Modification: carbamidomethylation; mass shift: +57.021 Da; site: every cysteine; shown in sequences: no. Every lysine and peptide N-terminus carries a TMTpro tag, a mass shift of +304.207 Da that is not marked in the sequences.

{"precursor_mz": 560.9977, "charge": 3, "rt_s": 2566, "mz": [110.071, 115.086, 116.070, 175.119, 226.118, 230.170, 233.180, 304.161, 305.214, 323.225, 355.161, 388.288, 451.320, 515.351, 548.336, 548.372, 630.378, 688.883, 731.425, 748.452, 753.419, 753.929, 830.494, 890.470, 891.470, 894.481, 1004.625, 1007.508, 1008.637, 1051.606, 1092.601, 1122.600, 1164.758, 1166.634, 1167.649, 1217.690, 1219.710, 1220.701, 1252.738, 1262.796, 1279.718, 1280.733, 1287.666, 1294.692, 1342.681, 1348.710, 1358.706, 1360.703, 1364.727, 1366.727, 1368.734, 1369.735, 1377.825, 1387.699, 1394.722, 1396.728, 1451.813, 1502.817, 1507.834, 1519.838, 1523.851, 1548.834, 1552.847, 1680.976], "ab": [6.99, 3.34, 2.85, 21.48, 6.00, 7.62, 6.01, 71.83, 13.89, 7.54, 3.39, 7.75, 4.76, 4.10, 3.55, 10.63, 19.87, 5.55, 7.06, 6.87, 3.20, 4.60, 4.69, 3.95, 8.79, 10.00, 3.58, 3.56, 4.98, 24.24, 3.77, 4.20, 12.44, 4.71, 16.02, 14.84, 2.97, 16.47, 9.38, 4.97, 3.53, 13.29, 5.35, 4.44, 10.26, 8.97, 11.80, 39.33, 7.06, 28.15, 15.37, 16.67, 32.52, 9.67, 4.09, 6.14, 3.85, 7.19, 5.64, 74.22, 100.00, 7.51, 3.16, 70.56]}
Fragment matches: y1 +R at 175.119; y2 +E at 304.161; y6 at 1051.606; y7 +D at 1166.634; y8 +L at 1279.718; b2 +PL at 515.351; b3 +D at 630.378; b4 +T at 731.425; b5 +V at 830.494; b6 +K at 1262.796; b7 +D at 1377.825; b8 2+ +E at 753.929; precursor at 1680.976; internal DTVK at 748.452; intact tag at 305.214
ID: PLDTVKDER
Confidence: 99%
Formula: C61[13C]14H127N15[15N]4O23
Theoretical neutral mass: 1679.9703 Da
Error: +0.6 ppm
Cleavages seen: 8 of 8
Protein: Microtubule-associated protein 2 (Map2, P15146)
Organism: Rattus norvegicus
Termini: one end was not made by the enzyme
Order not shown by the fragments: none

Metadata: Organism of origin: Rattus norvegicus. Sample conditions: material: hippocampus; time: aged (70 weeks old at start); tmt mix: ethanol gavage and water gavage rats; fraction: 2. The digestion used trypsin. Spectra from Q Exactive HF.